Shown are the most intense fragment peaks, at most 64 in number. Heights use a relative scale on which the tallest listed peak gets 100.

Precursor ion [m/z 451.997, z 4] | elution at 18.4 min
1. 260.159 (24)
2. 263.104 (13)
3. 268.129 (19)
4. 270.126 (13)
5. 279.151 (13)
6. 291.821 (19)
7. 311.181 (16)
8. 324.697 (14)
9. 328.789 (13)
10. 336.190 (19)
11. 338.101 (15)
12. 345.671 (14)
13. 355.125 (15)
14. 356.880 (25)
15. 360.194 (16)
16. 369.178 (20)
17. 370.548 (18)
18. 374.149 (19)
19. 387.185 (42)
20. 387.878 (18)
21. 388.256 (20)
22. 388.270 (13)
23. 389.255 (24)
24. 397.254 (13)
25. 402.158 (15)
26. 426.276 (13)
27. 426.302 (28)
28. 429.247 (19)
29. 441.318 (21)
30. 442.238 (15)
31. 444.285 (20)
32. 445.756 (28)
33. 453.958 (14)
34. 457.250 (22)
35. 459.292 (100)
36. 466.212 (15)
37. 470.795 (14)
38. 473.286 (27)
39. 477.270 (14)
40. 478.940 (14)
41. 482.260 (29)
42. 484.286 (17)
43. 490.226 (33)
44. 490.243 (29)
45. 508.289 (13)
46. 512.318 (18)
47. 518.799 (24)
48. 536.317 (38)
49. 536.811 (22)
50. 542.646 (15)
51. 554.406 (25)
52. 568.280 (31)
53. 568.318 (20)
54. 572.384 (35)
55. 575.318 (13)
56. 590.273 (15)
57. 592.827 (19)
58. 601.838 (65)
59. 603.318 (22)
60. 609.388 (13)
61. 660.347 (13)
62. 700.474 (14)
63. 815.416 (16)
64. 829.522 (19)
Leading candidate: MKETIMNQEKLAKLQ (99%)
Modified residues: none
Source protein: Transcription factor BTF3 (Btf3, Q64152)
Residues: 43-57
Precursor neutral mass: 1803.959 Da
Residues the ladder does not order: M1-T4, N7-Q8, L14-Q15
Fragment matches: y(2) = 260.159; internal MNQ = 374.149; y(3) = 388.256; internal KLAK = 441.318; y(4) = 459.292; b(4) = 490.226; y(9)(2+) = 536.317; y(5) = 572.384; y(10)-H2O(2+) = 592.827; y(10)(2+) = 601.838; b(5) = 603.318; y(6) = 700.474; y(7) = 829.522

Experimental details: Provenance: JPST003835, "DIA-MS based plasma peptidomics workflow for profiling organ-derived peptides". The origin of the sample is Mus musculus. Conditions of this sample: material: pancreas; extract: endogenous peptide extract. Data were acquired on peptides that had not been treated with a protease. The experiment used timsTOF HT as its mass spectrometer.